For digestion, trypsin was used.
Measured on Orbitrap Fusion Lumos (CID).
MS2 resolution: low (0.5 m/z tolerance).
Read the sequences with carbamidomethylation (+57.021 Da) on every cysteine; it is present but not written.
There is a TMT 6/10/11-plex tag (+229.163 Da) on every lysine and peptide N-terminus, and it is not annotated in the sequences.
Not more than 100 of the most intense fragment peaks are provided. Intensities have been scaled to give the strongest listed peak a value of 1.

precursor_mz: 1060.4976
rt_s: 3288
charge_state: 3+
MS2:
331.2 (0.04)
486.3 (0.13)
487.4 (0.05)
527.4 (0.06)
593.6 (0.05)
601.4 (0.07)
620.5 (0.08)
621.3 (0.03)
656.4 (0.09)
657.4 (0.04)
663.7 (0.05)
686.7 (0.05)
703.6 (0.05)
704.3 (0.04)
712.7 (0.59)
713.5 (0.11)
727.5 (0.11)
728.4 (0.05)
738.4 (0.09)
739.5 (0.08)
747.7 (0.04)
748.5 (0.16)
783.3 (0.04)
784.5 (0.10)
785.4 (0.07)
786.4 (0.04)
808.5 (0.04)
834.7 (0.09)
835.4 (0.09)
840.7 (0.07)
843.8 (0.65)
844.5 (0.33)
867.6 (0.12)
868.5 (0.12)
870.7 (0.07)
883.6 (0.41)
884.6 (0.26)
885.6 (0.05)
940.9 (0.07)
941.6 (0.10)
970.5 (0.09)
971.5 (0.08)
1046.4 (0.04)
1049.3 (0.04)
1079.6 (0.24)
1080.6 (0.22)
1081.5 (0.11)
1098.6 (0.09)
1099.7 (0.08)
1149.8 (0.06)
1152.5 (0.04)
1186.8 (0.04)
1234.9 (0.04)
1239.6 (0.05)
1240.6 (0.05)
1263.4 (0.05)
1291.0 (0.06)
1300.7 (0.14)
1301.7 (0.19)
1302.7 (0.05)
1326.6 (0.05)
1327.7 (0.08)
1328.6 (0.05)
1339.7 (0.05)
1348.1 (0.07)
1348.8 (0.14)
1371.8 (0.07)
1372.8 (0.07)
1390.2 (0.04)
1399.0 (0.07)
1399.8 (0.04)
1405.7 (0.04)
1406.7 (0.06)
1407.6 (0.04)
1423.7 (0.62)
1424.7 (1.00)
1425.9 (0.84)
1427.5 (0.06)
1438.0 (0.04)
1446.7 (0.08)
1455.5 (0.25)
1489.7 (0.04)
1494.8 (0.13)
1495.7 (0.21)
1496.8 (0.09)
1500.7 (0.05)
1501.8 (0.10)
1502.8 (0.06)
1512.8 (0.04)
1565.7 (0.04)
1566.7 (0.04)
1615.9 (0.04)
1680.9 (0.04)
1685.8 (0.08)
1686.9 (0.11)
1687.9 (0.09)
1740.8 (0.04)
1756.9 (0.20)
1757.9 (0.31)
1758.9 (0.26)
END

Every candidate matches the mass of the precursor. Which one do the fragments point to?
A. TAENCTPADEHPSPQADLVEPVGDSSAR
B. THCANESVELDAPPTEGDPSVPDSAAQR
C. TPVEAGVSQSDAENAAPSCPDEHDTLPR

Choice C (TPVEAGVSQSDAENAAPSCPDEHDTLPR).

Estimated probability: 0.99
Matched peaks: 331.2 -> b1, 486.3 -> y4, 487.4 -> y4 M+1, 527.4 -> b3, 601.4 -> y5, 620.5 -> y10++, 656.4 -> b4, 657.4 -> b4 M+1, 712.7 -> y12++, 727.5 -> b5, 728.4 -> b5 M+1, 738.4 -> y6, 784.5 -> b6, 834.7 -> b15-H2O++, 843.8 -> b15++, 867.6 -> y7, 883.6 -> b7, 884.6 -> b7 M+1, 970.5 -> b8, 1079.6 -> y9, 1098.6 -> b9, 1239.6 -> y10, 1300.7 -> b11, 1326.6 -> y11, 1371.8 -> b12, 1372.8 -> b12 M+1, 1405.7 -> y12-H2O, 1406.7 -> y12-NH3, 1407.6 -> y12-NH3 M+1, 1423.7 -> y12, 1424.7 -> y27++, 1494.8 -> y13, 1500.7 -> b13, 1565.7 -> y14, 1566.7 -> y14 M+1, 1685.8 -> b15, 1756.9 -> b16